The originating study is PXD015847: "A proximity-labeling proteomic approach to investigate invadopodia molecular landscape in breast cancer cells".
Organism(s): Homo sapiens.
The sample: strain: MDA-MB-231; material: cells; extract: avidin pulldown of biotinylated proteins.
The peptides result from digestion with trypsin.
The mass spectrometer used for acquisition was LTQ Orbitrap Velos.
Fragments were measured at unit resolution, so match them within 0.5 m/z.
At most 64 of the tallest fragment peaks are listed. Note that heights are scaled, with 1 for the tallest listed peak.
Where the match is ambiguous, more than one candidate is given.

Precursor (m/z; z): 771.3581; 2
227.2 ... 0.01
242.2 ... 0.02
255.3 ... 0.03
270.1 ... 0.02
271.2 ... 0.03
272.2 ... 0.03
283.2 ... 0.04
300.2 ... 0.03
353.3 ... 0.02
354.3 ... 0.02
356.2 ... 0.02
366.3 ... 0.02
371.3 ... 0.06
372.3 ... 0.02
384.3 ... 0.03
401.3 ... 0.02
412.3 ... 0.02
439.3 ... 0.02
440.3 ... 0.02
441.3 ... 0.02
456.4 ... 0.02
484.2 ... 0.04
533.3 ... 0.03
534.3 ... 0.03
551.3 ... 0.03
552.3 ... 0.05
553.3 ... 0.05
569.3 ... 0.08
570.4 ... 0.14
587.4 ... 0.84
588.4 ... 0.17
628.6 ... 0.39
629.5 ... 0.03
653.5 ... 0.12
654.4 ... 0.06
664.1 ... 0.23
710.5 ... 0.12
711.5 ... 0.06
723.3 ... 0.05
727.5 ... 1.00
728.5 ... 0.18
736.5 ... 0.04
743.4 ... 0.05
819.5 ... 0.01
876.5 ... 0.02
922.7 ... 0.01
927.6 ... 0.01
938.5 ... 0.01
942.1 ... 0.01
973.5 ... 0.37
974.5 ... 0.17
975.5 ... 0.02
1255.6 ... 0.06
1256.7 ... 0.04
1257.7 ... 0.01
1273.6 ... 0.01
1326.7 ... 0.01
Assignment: SQAPGQPGASQWGS[+27.9949]R
Probability: 0.80
Lower-ranked matches: SQAPGQPGAS[+27.9949]QWGSR (confidence 0.05)
Protein's organism: Homo sapiens | Neutral mass: 1540.702 Da
Fragment matches (top candidate):
- b3-NH3, 270.1
- y2-H2O, 272.2
- b4-H2O, 366.3
- b4, 384.3
- y4, 533.3
- b6-NH3, 552.3
- b6, 569.3
- y12++, 628.6
- y13++, 664.1
- b8, 723.3
- y8, 876.5
- y9, 973.5
- y9 isotope, 974.5
- y12, 1255.6
- y12 isotope, 1256.7